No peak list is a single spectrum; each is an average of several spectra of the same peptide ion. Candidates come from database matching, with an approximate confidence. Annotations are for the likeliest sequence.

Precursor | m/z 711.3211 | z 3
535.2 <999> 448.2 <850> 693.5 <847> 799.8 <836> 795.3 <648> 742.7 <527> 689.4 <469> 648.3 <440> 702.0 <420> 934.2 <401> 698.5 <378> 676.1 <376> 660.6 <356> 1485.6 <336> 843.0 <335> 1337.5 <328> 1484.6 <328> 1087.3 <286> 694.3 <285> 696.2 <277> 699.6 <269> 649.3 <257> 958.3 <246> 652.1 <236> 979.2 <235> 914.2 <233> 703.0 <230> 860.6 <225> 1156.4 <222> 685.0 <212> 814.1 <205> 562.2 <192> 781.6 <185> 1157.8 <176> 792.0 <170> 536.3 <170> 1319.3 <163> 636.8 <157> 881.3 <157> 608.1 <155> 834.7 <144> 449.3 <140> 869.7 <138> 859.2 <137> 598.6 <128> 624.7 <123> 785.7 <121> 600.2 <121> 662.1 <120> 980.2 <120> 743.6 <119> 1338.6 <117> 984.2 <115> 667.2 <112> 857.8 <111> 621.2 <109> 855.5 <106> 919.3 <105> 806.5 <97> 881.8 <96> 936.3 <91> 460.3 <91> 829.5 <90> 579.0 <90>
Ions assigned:
* 448.2 = y3 +C[Carbamidomethyl]LR
* 535.2 = y4 +S
* 648.3 = y5 +I
* 795.3 = y6 +F
* 881.3 = y14++
* 859.2 = b8
* 958.3 = b9 +V
* 1087.3 = b10 +E
* 1337.5 = b12 +SY
* 1484.6 = b13 +F
* 742.7 = b13++
* 799.8 = b14++ +I
* 843.0 = b15++ +S
* 449.3 = y3 M+1
* 536.3 = y4 M+1
* 1338.6 = b12 M+1
* 1485.6 = b13 M+1
Peptide call: AADLEDEDVESYFISC[Carbamidomethyl]LR - 0.90
Elemental formula: C91H138N22O35S; Monoisotopic mass: 2130.9416 Da; Intensity explained: 42%; Bond coverage: 8 of 17; Protein: U3 small nucleolar RNA-associated protein 20 (utp20, O60055); Protein positions: 35-52; Species: Schizosaccharomyces pombe; Order not shown by the fragments: A1-L4, E5-D8, S11-Y12, C16-R18

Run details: The biological material was derived from Schizosaccharomyces pombe. Frag. method: CID. Expect fragment mass errors of up to 0.5 m/z.